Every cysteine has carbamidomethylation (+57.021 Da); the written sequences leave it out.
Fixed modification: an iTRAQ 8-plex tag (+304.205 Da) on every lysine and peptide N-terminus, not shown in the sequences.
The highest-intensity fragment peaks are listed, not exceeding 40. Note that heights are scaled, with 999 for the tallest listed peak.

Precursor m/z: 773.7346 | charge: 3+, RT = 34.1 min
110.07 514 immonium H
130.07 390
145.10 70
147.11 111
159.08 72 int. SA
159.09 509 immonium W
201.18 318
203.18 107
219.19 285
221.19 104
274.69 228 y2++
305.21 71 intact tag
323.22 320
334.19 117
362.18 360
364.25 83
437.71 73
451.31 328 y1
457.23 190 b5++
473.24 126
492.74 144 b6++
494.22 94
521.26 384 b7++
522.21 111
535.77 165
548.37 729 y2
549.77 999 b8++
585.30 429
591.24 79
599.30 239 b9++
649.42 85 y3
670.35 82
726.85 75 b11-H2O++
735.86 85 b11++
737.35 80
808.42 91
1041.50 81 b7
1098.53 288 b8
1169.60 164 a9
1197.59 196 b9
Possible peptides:
  Q[Ammonia-loss]IHCSAGGVWSAETPK (confidence 70%)

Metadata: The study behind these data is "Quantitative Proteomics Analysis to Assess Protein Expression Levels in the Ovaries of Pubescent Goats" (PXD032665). Taxon: Capra hircus. The sample: strain: Anhui white goat; material: ovary; itraq mix: prepubertal and pubertal ovaries. The proteins underwent trypsin digestion. Source instrument: Q Exactive HF.